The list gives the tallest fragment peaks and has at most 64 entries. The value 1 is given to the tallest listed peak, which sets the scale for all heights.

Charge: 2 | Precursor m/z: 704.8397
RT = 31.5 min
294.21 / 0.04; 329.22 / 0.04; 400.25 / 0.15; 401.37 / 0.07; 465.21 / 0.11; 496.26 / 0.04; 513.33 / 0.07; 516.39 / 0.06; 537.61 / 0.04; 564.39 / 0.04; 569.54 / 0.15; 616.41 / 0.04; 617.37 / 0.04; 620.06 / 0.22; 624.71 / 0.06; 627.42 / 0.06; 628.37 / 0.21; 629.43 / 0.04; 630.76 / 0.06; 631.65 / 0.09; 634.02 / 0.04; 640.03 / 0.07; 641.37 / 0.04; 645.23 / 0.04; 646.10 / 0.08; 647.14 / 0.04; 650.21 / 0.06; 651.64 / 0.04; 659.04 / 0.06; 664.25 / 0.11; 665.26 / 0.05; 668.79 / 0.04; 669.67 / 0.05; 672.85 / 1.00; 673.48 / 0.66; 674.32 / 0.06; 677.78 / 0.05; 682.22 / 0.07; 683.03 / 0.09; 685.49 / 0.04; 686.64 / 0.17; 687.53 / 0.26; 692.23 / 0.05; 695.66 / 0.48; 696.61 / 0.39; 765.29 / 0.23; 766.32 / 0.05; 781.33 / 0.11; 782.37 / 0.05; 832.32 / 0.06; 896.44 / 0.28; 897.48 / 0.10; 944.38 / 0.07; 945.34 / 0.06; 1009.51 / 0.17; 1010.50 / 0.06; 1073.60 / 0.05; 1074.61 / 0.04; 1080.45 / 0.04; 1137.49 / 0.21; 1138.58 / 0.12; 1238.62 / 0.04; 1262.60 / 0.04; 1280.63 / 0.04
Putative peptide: [Carbamidomethyl]-LTGAIMHYGNM[Oxidation]K (0.80)
Peak assignments: y2 +M[Oxidation]K 294.21; y4 +GN 465.21; y5 +Y 628.37; y6 +H 765.29; y7 +M 896.44; y8 +I 1009.51; y9 +A 1080.45; y10 +G 1137.49; y10^2 569.54; y11 +T 1238.62; y11^2 620.06; b3 +[Carbamidomethyl]-LTG 329.22; b4 +A 400.25; b5 +I 513.33; b7 +MH 781.33; b8 +Y 944.38; b11 +GNM[Oxidation] 1262.60; a6 616.41; precursor-H2O^2 695.66; y5 isotope 629.43; y6 isotope 766.32; b7 isotope 782.37; y7 isotope 897.48; y8 isotope 1010.50; y10 isotope 1138.58

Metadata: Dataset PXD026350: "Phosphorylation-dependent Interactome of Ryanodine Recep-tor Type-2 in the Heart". Sample source (organism): Mus musculus. Recorded for this sample: material: heart ventricle lysate; treatment: no antibody (beads only). The proteins underwent trypsin digestion. Instrument = LTQ Orbitrap Discovery; fragmentation = CID. Fragments were measured at unit resolution, so match them within 0.5 m/z.